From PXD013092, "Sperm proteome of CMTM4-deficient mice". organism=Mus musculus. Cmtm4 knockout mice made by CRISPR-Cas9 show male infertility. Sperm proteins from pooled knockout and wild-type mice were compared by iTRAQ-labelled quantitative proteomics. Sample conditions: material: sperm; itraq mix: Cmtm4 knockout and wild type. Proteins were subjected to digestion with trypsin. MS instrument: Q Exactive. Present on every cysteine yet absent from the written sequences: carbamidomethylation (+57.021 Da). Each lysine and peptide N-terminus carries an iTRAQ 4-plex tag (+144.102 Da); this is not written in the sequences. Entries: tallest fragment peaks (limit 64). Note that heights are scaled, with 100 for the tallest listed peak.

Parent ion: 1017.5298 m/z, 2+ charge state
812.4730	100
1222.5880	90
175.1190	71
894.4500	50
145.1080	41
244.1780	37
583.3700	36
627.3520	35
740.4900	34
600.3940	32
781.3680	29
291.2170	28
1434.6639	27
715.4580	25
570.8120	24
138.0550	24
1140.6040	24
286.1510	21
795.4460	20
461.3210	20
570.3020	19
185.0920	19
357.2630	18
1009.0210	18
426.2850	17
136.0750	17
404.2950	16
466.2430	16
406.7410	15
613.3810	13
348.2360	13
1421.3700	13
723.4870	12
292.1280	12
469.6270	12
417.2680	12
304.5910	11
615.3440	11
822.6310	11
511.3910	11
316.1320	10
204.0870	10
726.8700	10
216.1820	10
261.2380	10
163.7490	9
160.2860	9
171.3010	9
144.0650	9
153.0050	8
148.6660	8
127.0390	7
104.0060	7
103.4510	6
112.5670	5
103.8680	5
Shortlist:
1. VLSRPN[+0.9840]AQELPSMYQR (almost certain, 99%)
Modified residues: deamidation on N6
Elemental formula: C85[13C]3H144N25[15N]O27S
Mass error: -1.7 ppm
Intensity explained: 65%
Bonds covered: 8 of 15
Protein match: Prohibitin-2 (Phb2, O35129)
Location: 108-123
Protein's organism: Mus musculus
Observed mass: 2033.045 Da
Peak annotations:
175.1190	y1 +R
466.2430	y3 +YQ
781.3680	y6 +PSM
894.4500	y7 +L
1222.5880	y10 +AQE
1434.6639	y12 +PN[+0.9840]
244.1780	b1 +V
357.2630	b2 +L
600.3940	b4 +SR
812.4730	b6 +PN[+0.9840]
1140.6040	b9 +AQE
570.8120	b9(2+)
627.3520	b10(2+) +L
286.1510	y2-NH3
426.2850	b3-H2O
583.3700	b4-NH3
795.4460	b6-NH3
216.1820	a1
1009.0210	precursor-NH3(2+)
185.0920	internal PS
292.1280	internal YQ
316.1320	internal PSM
136.0750	imm(Y)
145.1080	whole tag